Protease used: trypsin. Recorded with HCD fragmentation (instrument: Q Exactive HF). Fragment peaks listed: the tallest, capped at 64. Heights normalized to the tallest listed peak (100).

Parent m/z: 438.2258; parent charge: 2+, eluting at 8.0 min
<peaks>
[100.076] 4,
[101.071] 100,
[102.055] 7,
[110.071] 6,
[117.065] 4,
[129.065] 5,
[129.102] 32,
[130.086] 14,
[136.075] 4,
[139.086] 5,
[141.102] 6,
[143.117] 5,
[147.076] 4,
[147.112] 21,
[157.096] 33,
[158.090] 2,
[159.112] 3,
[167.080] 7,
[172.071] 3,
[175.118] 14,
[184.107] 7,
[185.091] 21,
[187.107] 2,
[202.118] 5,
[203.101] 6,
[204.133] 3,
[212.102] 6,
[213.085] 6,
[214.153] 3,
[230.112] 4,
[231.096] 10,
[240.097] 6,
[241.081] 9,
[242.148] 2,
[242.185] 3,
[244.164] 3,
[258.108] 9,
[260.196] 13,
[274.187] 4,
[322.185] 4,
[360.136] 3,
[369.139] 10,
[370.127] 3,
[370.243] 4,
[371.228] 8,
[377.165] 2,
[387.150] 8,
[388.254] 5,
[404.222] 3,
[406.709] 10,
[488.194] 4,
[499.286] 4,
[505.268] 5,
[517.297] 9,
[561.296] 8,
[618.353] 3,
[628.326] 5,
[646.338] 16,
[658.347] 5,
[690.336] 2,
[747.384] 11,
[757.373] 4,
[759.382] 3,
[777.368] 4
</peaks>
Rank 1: (cam)-ATEEQLK
Assignment confidence: 0.90
Next best: n/a
Elemental formula: C36H62N10O15; Calculated mass: 874.4396 Da; Matched intensity: 62%; Backbone bonds with an ion: 6 of 6; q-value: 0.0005; Precursor neutral mass: 874.437 Da
Fragment ions: a1 (101.071), E immonium (102.055), b1 (129.065), y1-H2O (129.102), y1-NH3 (130.086), y1 (147.112), a2 (202.118), internal TE-CO (203.101), b2-H2O (212.102), internal TE-H2O (213.085), internal QL-CO (214.153), b2 (230.112), internal TE (231.096), internal EQ-H2O (240.097), internal QL (242.148), y2-H2O (242.185), internal EQ (258.108), y2 (260.196), internal TEE (360.136), internal EEQ-H2O (369.139), y3-H2O (370.243), y3-NH3 (371.228), internal EEQ (387.150), y3 (388.254), b4 (488.194), y4-H2O (499.286), y4 (517.297), y5-H2O (628.326), y5 (646.338), y6 (747.384)